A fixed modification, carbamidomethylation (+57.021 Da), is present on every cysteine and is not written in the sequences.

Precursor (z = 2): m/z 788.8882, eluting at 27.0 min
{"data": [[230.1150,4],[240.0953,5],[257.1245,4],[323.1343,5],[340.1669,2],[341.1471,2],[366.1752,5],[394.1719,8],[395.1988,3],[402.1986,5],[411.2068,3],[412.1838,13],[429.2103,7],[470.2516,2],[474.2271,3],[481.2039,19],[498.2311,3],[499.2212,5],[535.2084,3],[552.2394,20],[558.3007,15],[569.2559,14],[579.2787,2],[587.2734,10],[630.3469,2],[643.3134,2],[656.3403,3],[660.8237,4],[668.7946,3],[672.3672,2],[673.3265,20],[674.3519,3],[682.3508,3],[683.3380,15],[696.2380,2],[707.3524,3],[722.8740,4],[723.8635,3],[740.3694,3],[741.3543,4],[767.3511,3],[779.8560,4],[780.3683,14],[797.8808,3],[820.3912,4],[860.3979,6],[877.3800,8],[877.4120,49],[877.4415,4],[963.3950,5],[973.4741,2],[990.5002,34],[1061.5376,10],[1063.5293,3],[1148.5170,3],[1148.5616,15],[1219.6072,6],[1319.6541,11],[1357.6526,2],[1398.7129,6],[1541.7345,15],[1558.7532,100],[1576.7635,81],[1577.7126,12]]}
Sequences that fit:
1. QQTASALGFDRPTAN (confidence 99%)
Mods: none
Elemental formula: C66H105N21O24
Mass error: -1.4 ppm
Source protein: Argininosuccinate lyase (argH, Q9A683)
Protein's organism: Caulobacter vibrioides
Specificity: one end was not made by the enzyme
Fragment annotation: 230.1150 int(QT); 240.0953 b2-NH3; 257.1245 b2; 340.1669 b3-H2O; 341.1471 b3-NH3; 402.1986 y4; 412.1838 b4-NH3; 429.2103 b4; 498.2311 b5-H2O; 499.2212 b5-NH3; 558.3007 y5; 587.2734 b6; 660.8237 y13²⁺; 673.3265 y6; 682.3508 b7-H2O; 683.3380 b7-NH3; 780.3683 prec-NH3²⁺; 820.3912 y7; 860.3979 y8-NH3; 877.4120 y8; 973.4741 y9-NH3; 990.5002 y9; 1061.5376 y10; 1148.5616 y11; 1219.6072 y12; 1576.7635 prec

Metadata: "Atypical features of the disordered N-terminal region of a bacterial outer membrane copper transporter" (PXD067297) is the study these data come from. Source organism: Caulobacter vibrioides NA1000. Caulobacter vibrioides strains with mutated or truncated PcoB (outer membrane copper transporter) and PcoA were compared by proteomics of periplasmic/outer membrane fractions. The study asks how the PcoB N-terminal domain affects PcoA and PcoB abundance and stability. Experimental condition: strain: NA1000; medium: PYE. The peptides result from digestion with trypsin. Data acquired on timsTOF Pro.